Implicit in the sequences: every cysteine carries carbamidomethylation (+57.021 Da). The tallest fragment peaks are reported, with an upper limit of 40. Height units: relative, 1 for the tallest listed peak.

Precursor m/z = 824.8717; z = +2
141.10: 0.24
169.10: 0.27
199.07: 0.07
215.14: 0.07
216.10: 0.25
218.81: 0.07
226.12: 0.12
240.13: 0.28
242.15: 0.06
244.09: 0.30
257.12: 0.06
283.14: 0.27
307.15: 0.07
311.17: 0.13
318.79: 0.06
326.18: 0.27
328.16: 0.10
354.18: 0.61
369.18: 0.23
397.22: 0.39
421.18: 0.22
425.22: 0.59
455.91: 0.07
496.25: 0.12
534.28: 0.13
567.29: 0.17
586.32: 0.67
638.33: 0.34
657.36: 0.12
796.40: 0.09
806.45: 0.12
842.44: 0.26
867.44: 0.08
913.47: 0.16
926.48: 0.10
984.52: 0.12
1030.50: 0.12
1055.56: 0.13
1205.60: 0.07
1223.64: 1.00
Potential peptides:
  NELDM(+15.99)YAYVLNCK (prob. 0.90)
Modifications: oxidation on M5; Molecular formula: C71H109N17O24S2; Precursor mass error: +0.9 ppm; Share of listed intensity explained: 15%; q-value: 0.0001; Protein: Isocitrate dehydrogenase [NAD] subunit gamma, mitochondrial-like (LOC113502727, A0A7E5WHI0); Protein's organism: Trichoplusia ni
Labelled peaks: 216.10 = a2, 244.09 = b2, 307.15 = y2, 421.18 = y3, 534.28 = y4, 796.40 = y6, 867.44 = y7, 1030.50 = y8

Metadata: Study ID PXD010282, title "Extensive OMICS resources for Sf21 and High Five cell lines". Organisms in this study: Spodoptera frugiperda and Trichoplusia ni. The sample: strain: High Five; material: cells; extract: tryptic peptides, high pH reversed-phase prefractionated; method: MaxQuant Andromeda peak list, HCD FTMS. Proteins were subjected to digestion with trypsin. Note that fragments of known charge are reported as if singly charged.